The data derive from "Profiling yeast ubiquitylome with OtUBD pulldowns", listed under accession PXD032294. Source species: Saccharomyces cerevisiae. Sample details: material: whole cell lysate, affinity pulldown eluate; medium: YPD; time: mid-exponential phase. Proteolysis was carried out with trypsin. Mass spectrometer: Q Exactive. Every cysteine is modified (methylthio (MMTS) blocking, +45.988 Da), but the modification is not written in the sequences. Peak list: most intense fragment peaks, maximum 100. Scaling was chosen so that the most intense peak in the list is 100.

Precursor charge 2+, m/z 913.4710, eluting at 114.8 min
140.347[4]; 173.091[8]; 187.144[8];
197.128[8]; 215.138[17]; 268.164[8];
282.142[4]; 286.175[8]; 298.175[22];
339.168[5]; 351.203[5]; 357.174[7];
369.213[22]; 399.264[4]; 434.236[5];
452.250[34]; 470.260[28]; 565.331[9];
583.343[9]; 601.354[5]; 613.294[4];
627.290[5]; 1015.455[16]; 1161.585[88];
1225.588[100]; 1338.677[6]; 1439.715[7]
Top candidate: TAITTLPISNM[Oxidation]EYLSR
Certainty: very likely, 90%
Elemental formula: C79H132N20O27S
Monoisotopic mass: 1824.9292 Da
Backbone bonds with an ion: 6 of 15
Protein: Lysophosphatidic acid:oleoyl-CoA acyltransferase 1 (LOA1, Q06508)
Organism: Saccharomyces cerevisiae
Stretches of unproven order: T1-A2, P7-I8, S9-R16
Matched peaks: 1225.588 is y10, 1161.585 is y10-CH4SO, 470.260 is b5-H2O, 369.213 is b4-H2O, 298.175 is int. PIS, 215.138 is int. IT, 1015.455 is y8, 583.343 is b6-H2O, 197.128 is int. IT-H2O, 187.144 is int. IT-CO, 286.175 is b3, 268.164 is b3-H2O, 173.091 is b2, 1439.715 is y12, 1338.677 is y11, 601.354 is b6, 613.294 is y10++